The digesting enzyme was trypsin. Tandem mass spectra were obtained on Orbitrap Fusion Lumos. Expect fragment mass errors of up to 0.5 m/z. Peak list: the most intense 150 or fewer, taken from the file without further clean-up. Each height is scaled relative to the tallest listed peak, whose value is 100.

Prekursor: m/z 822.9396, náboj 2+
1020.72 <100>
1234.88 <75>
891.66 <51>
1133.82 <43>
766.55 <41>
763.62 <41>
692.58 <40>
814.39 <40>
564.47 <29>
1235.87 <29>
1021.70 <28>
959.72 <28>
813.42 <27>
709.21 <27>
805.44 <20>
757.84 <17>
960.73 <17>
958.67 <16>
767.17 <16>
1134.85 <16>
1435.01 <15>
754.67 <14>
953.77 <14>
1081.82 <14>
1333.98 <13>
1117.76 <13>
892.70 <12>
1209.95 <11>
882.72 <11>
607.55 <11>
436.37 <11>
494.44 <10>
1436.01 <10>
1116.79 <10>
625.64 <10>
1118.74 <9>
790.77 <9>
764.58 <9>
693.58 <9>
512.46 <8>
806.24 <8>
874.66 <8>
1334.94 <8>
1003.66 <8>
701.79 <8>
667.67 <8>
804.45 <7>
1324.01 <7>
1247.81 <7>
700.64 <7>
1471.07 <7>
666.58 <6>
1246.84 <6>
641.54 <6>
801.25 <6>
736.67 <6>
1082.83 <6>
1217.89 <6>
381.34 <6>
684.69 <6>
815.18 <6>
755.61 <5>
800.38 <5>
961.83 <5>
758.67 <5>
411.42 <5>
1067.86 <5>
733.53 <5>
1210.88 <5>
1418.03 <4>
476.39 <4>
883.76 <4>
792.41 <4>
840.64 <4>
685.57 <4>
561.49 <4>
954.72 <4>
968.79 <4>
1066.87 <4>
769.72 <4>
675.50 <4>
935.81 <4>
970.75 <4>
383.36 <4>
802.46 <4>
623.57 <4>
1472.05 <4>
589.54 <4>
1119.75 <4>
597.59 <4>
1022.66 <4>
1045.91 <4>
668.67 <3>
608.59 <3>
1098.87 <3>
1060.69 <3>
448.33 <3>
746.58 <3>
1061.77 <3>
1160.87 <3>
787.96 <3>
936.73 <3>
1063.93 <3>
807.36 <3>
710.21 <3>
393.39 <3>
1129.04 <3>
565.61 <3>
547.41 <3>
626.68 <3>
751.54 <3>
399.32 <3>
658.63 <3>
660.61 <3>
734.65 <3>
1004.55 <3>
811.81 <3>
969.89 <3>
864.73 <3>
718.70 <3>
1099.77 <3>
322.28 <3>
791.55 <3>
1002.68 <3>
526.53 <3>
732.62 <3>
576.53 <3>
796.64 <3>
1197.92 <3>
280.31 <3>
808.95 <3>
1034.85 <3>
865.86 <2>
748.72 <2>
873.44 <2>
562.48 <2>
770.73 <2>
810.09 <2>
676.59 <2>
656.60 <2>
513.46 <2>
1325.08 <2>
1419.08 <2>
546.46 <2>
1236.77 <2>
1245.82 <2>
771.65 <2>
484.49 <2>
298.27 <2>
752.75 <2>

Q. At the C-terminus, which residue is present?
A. R (arginine).

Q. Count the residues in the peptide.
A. A total of 14 residues.

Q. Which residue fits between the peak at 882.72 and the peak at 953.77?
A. Delta = 71.05; match: alanine (A) (residue mass 71.04).

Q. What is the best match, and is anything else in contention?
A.
  IPTVTIEQAQQNFR: near certain

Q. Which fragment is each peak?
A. 393.39 = b4-H2O, 411.42 = b4, 436.37 = y3, 484.49 = a5, 494.44 = b5-H2O, 512.46 = b5, 513.46 = b5 13C, 546.46 = y4-H2O, 564.47 = y4, 565.61 = y4 13C, 597.59 = a6, 607.55 = b6-H2O, 608.59 = b6-H2O 13C, 625.64 = b6, 626.68 = b6 13C, 675.50 = y5-NH3, 692.58 = y5, 693.58 = y5 13C, 709.21 = y12-H2O++, 736.67 = b7-H2O, 746.58 = y6-NH3, 754.67 = b7, 755.61 = b7 13C, 757.84 = y13-H2O++, 763.62 = y6, 764.58 = y6 13C, 766.55 = y13++, 814.39 = prec-H2O++, 864.73 = b8-H2O, 874.66 = y7-NH3, 882.72 = b8, 883.76 = b8 13C, 891.66 = y7, 892.70 = y7 13C, 935.81 = b9-H2O, 953.77 = b9, 954.72 = b9 13C, 1002.68 = y8-H2O, 1003.66 = y8-NH3, 1004.55 = y8-NH3 13C, 1020.72 = y8, 1021.70 = y8 13C, 1081.82 = b10, 1082.83 = b10 13C, 1116.79 = y9-NH3, 1133.82 = y9, 1134.85 = y9 13C, 1209.95 = b11, 1210.88 = b11 13C, 1234.88 = y10, 1235.87 = y10 13C, 1324.01 = b12, 1325.08 = b12 13C, 1333.98 = y11, 1334.94 = y11 13C, 1435.01 = y12, 1436.01 = y12 13C, 1471.07 = b13, 1472.05 = b13 13C

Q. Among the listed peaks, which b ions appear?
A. b4, b5, b6, b7, b8, b9, b10, b11, b12 and b13.

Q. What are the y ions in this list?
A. y3, y4, y5, y6, y7, y8, y9, y10, y11, y12 and y13.

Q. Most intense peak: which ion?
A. The peak at m/z 1020.72 is y8: the last 8 residues (EQAQQNFR), charge 1+.